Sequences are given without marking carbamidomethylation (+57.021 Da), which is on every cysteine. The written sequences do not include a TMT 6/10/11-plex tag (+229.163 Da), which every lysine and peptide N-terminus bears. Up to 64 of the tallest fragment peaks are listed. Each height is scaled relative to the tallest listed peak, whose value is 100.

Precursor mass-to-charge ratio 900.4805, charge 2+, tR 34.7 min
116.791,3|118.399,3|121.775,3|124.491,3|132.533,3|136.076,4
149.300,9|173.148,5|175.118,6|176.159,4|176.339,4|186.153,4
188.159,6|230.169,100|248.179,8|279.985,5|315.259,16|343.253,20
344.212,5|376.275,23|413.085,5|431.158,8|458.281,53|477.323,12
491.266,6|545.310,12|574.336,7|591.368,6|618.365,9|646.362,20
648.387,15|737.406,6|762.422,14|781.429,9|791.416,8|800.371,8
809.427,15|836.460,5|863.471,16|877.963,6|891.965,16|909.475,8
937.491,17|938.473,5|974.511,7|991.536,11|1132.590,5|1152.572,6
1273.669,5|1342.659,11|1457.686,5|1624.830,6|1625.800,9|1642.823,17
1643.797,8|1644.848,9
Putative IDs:
1) LDSTYQTNGNTK 99%
Molecular formula: C71[13C]8H128N18[15N]2O27
Calculated mass: 1798.9467 Da
Bond coverage: 11 of 11
Species: Mus musculus
Neutral mass: 1798.946 Da
Order taken from the database: none
Labelled peaks: y1 376.28; y2 477.32; y3 591.37; y4 648.39; y5 762.42; y6 863.47; y7 991.54; y10 1342.66; y11 1457.69; b1 343.25; b2 458.28; b3 545.31; b4 646.36; b5 809.43; b6 937.49; b8 1152.57; y3-NH3 574.34; y7-NH3 974.51; b5-H2O 791.42; a1 315.26; a4 618.37; a5 781.43; precursor-NH3(2+) 891.97; immonium Y 136.08; intact tag 230.17

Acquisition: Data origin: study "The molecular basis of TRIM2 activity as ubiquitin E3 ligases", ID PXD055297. The study covers Homo sapiens and Mus musculus. Proteins were subjected to digestion with trypsin. Dissociation method: HCD.